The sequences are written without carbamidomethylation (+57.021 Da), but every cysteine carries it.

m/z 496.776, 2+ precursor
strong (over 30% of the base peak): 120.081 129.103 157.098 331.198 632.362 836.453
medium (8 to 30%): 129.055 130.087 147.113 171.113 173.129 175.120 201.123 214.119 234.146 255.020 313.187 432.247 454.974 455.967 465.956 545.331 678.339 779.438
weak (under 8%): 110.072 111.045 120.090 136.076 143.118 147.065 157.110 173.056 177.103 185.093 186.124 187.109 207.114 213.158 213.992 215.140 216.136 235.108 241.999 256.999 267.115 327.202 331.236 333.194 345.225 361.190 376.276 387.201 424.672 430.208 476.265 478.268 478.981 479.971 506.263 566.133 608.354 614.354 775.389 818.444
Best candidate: [Carbamyl]-LGFSLTPSK [0.99]
Mods: carbamylation on the N-terminus | Bonds covered: 8 of 8 | Protein's organism: Homo sapiens | Order not fixed by the main ion series: none
Labelled peaks: 147.113 [y1] | 234.146 [y2] | 331.198 [y3] | 432.247 [y4] | 545.331 [y5] | 632.362 [y6] | 779.438 [y7] | 836.453 [y8] | 157.098 [b1] | 214.119 [b2] | 361.190 [b3] | 130.087 [y1-NH3] | 216.136 [y2-H2O] | 313.187 [y3-H2O] | 614.354 [y6-H2O] | 818.444 [y8-H2O] | 430.208 [b4-H2O] | 129.103 [a1] | 186.124 [a2] | 333.194 [a3] | 173.129 [internal SL-CO] | 185.093 [internal PS] | 201.123 [internal SL] | 207.114 [internal FS-CO] | 215.140 [internal LT] | 235.108 [internal FS] | 120.081 [imm F]

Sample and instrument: The analysed material came from Homo sapiens. The proteins underwent trypsin digestion. Note that fragmentation was by HCD.